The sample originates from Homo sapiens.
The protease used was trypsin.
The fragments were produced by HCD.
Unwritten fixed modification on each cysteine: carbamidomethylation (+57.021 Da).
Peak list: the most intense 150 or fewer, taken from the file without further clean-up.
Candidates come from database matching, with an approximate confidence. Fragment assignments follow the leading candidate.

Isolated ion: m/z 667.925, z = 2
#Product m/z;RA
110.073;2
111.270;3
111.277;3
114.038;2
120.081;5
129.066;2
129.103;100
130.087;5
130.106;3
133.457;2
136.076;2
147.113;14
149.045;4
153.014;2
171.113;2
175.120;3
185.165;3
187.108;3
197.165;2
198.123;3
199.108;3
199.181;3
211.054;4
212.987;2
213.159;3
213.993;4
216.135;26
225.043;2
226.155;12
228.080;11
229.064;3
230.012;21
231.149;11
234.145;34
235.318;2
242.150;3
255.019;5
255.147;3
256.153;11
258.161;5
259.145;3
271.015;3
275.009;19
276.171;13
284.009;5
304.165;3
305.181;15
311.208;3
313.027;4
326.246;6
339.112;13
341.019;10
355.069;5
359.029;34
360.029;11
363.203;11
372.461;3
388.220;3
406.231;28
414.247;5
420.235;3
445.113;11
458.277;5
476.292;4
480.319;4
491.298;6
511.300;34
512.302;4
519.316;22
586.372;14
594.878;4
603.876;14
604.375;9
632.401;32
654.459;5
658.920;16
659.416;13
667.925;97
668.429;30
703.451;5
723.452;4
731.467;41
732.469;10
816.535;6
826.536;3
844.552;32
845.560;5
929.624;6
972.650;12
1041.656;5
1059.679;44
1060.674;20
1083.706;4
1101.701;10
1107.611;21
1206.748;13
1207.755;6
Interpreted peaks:
immonium F	120.081
y1-H2O+	129.103
y1-NH3+	130.087
y1-H2O+ isotope	130.106
y1+	147.113
int. LV-CO	185.165
int. LV	213.159
y2-H2O+	216.135
y2+	234.145
b2-H2O+	258.161
b2-NH3+	259.145
b2+	276.171
y3+	305.181
int. LVL	326.246
b3+	363.203
y4-H2O+	388.220
y4+	406.231
b4+	491.298
y5+	519.316
b5-H2O+	586.372
b11++	594.878
y11++	603.876
y11++ isotope	604.375
y6+	632.401
prec-H2O++	658.920
prec-H2O++ isotope	659.416
prec++	667.925
prec++ isotope	668.429
b6+	703.451
y7+	731.467
y7+ isotope	732.469
b7+	816.535
y8-H2O+	826.536
y8+	844.552
y8+ isotope	845.560
b8+	929.624
y9+	972.650
y10+	1059.679
y10+ isotope	1060.674
b10+	1101.701
y11+	1206.748
y11+ isotope	1207.755
Peptide: KFSKLVLLTASK
Confidence: 99%
Mods: none | Molecular formula: C63H111N15O16 | Calculated mass: 1333.8333 Da | Intensity explained: 68% | Bond coverage: 11 of 11 | From protein: FLYWCH family member 2 (FLYWCH2, Q96CP2) | Residues: 38-49 | Protein's organism: Homo sapiens | Measured neutral mass: 1333.835 Da